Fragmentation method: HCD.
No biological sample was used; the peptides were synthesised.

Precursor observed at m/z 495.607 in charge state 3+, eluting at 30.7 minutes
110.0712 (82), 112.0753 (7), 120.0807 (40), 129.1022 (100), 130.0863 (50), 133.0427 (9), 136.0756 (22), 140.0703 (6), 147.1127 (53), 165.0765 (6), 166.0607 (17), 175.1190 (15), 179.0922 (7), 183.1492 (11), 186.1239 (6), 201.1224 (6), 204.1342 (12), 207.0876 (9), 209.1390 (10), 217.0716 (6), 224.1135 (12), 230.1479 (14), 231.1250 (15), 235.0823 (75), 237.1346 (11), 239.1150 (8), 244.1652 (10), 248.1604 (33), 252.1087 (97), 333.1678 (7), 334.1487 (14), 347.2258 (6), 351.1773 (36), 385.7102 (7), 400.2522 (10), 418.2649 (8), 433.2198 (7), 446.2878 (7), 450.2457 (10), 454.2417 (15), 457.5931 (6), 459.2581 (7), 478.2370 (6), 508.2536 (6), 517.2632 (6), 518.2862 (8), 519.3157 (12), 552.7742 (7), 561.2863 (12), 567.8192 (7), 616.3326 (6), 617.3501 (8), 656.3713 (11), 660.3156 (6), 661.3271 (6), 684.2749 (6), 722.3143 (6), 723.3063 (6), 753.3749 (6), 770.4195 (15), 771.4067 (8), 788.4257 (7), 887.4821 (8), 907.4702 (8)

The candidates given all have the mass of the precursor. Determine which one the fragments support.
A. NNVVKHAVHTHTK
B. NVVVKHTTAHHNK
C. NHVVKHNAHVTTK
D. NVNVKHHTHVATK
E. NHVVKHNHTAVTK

The answer is NHVVKHNHTAVTK, option E. The number of matched b and y ions is 2 for A, 1 for B, 13 for C, 4 for D and 16 for E.

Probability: 0.99
Peak annotations:
147.1127 y1
248.1604 y2
347.2258 y3
418.2649 y4
519.3157 y5
656.3713 y6
770.4195 y7
385.7102 y7^2+
907.4702 y8
454.2417 y8^2+
518.2862 y9^2+
567.8192 y10^2+
617.3501 y11^2+
457.5931 y12^3+
252.1087 b2
351.1773 b3
450.2457 b4
129.1022 y1-H2O
130.0863 y1-NH3
230.1479 y2-H2O
400.2522 y4-H2O
201.1224 y4-NH3^2+
235.0823 b2-NH3
333.1678 b3-H2O
334.1487 b3-NH3
433.2198 b4-NH3
561.2863 b10-NH3^2+
224.1135 a2
209.1390 internal-HV-CO
237.1346 internal-HV
239.1150 internal-HT
517.2632 internal-KHNH
110.0712 Imm-H